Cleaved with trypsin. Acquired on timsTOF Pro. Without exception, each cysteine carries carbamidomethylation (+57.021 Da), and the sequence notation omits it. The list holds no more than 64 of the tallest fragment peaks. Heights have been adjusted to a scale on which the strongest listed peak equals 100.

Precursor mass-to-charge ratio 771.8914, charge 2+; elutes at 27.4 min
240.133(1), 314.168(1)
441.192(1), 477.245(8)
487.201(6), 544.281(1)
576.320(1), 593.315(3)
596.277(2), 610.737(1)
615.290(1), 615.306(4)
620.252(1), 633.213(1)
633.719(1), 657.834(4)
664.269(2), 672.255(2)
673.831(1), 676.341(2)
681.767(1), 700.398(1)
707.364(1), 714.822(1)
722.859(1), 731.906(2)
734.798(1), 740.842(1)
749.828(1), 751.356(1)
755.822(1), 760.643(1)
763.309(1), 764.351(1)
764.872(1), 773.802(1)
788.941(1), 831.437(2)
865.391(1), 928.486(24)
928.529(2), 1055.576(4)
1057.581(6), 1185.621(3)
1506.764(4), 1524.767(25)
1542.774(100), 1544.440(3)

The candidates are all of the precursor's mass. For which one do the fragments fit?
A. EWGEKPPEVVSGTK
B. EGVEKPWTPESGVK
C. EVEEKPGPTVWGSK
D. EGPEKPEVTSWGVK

C. Count the b and y ions that match: 1 for A, 1 for B, 10 for C and 2 for D.

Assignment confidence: 99%
Peaks accounted for:
mz,ion
477.245,y4
576.320,y5
831.437,y8
928.486,y9
1185.621,y11
593.315,y11²⁺
657.834,y12²⁺
707.364,y13²⁺
487.201,b4
615.306,b5
751.356,b7-H2O
1542.774,parent